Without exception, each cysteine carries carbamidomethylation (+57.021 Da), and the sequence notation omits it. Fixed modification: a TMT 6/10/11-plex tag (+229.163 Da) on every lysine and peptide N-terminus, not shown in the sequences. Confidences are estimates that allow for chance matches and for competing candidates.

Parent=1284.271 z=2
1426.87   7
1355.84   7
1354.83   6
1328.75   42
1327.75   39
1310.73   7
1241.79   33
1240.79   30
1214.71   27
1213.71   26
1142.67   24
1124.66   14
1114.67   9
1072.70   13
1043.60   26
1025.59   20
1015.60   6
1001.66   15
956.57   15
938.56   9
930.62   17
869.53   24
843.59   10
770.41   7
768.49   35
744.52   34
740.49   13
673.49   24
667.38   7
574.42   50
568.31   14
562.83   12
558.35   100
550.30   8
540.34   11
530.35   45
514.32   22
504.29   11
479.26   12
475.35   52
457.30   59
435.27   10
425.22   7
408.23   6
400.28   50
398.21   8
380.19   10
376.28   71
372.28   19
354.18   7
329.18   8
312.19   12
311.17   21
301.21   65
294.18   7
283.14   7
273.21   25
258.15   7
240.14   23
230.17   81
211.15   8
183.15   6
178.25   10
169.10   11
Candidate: AVGTPLTSSVANPAAASVAVVVK
Certainty: 0.99
Modified residues: only the fixed ones | Elemental formula: C109[13C]8H201N27[15N]2O34 | Monoisotopic mass: 2566.5100 Da | Intensity explained: 90% | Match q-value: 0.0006 | From protein: Putative cell wall binding repeat 2-containing protein (Dhaf_4483, B8FWI6) | Protein positions: 997-1019 | Organism: Desulfitobacterium hafniense | Observed mass: 2566.527 Da | Order not shown by the fragments: P5-L6, P13-A14
Explained peaks:
mz,ion
169.10,internal-PA
183.15,internal-PL-CO
211.15,internal-PL
230.17,tag ion
240.14,internal-PAA
258.15,internal-VGT
273.21,a1
283.14,internal-ANP
294.18,internal-TPL-H2O
301.21,b1
311.17,internal-PAAA
312.19,internal-TPL
329.18,internal-AASV
354.18,internal-ANPA
372.28,a2
376.28,y1
398.21,internal-PAAAS
400.28,b2
457.30,b3
475.35,y2
530.35,a4
540.34,b4-H2O
558.35,b4
574.42,y3
673.49,y4
740.49,a6
744.52,y5
768.49,b6
843.59,y6
869.53,b7
930.62,y7
938.56,b8-H2O
956.57,b8
1001.66,y8
1015.60,a9
1025.59,b9-H2O
1043.60,b9
1072.70,y9
1114.67,a10
1124.66,b10-H2O
1142.67,b10
1213.71,b11
1214.71,b11 isotope
1240.79,y11
1241.79,y11 isotope
1310.73,b12-NH3
1327.75,b12
1328.75,b12 isotope
1354.83,y12
1355.84,y12 isotope

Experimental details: The sample originates from Desulfitobacterium hafniense DCB-2. The sample: strain: DCB-2; material: cells; extract: OFF-Gel peptide fraction; fraction: 12. Proteins were digested with trypsin. Instrument: Orbitrap Fusion Lumos, HCD.